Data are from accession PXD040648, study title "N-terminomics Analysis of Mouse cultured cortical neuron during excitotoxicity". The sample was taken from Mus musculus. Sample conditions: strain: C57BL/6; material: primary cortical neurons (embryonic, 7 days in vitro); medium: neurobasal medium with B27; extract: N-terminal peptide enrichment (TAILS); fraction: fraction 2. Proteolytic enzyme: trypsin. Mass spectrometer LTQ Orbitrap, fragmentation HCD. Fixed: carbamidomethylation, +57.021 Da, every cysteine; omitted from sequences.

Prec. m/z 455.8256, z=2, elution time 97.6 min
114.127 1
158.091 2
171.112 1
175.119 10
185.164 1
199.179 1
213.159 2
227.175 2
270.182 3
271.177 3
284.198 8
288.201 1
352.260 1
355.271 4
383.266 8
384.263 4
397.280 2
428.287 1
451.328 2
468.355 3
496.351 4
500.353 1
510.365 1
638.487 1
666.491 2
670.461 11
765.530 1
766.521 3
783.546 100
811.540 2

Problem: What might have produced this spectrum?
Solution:
1. [+28.0313]-VLGLVLLR: 0.90

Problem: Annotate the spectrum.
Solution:
783.55 → y7
670.46 → y6
175.12 → y1
383.27 → int LGLV
284.20 → int LGL
384.26 → y3-NH3
271.18 → y2-NH3
270.18 → int GLV
766.52 → y7-NH3
227.18 → int LL
158.09 → y1-NH3
213.16 → int LV
199.18 → int LL-CO
510.37 → b5
288.20 → y2
185.16 → int LV-CO
171.11 → int LG
500.35 → y4

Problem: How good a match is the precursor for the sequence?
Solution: With a calculated m/z of 455.8260, the error comes to -1.0 ppm.

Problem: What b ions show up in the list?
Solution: b5.

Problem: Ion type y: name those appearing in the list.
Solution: y1, y2, y4, y6 and y7.